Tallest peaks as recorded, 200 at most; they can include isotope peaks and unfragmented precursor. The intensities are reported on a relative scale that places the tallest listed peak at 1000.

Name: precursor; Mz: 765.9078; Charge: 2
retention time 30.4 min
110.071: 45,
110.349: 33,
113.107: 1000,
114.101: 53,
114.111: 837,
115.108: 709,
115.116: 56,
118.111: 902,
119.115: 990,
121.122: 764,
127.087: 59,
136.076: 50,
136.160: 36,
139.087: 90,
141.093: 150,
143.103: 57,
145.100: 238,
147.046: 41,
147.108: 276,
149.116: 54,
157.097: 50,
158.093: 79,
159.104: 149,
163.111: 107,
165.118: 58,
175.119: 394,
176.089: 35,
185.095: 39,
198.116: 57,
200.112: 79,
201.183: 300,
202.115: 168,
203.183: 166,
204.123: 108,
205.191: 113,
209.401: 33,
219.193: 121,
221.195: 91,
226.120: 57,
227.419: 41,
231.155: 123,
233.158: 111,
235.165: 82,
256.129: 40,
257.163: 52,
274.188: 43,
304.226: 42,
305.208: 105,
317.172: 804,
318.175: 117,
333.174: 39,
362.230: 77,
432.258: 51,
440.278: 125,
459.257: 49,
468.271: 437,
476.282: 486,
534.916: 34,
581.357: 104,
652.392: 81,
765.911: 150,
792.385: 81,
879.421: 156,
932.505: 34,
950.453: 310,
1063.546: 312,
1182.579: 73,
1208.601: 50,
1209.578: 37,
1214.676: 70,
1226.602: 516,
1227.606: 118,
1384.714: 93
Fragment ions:
175.119	y1 +R
274.188	y2 +V
476.282	y4 +TT
792.385	y8
879.421	y9 +S
950.453	y10 +A
1063.546	y11 +L
468.271	b1 +(itraq8)-Y
581.357	b2 +L
652.392	b3 +A
158.093	y1-NH3
257.163	y2-NH3
459.257	y4-NH3
440.278	a1
765.911	precursor²⁺
136.076	Imm-Y
113.107	reporter
114.111	reporter
115.108	reporter
115.116	reporter
118.111	reporter
119.115	reporter
121.122	reporter
Best candidate: (itraq8)-YLASGSGDTTVR - 0.99
Formula: C58[13C]7H107N18[15N]O23
Calculated mass: 1529.7992 Da
Explained intensity: 60%
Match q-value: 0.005
Observed mass: 1529.801 Da
Residues whose order the peaks leave open: G5-D8

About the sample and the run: The sample under study is from Capra hircus. The sample: strain: Anhui white goat; material: ovary; itraq mix: prepubertal and pubertal ovaries. The proteins had been digested by trypsin. Mass spectrometer used: Q Exactive HF.